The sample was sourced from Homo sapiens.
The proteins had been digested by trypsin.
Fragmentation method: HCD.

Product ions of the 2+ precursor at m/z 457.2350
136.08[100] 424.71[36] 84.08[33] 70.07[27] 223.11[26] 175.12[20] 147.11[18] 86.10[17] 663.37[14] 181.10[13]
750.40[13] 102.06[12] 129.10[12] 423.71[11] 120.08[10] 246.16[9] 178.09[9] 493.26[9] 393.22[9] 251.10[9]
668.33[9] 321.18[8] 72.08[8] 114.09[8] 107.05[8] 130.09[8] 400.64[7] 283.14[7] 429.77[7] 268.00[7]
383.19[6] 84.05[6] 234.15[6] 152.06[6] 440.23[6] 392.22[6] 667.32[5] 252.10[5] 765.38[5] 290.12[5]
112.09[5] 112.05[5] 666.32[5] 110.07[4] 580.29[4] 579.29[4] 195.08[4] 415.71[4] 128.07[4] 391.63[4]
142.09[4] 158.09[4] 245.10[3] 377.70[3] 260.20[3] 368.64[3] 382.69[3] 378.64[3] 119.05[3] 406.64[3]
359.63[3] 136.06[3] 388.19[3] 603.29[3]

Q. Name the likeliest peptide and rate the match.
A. YSGLTASSK - high

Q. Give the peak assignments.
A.
| m/z | ion |
|---|---|
| 147.11 | y1 |
| 234.15 | y2 |
| 321.18 | y3 |
| 392.22 | y4 |
| 493.26 | y5 |
| 663.37 | y7 |
| 750.40 | y8 |
| 251.10 | b2 |
| 129.10 | y1-18 |
| 130.09 | y1-17 |
| 290.12 | b3-18 |
| 223.11 | a2 |
| 84.08 | imm. K-17 |
| 86.10 | imm. L/I |
| 136.08 | imm. Y |

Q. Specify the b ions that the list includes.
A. b2.

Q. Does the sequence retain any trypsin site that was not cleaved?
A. No missed cleavages.

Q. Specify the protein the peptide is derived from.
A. Uncharacterized protein KIAA1143 (KIAA1143, Q96AT1), residues 109 to 117.

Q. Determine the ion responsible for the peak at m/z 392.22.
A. It is y4 at m/z 392.22: the last 4 residues (ASSK), charge 1+.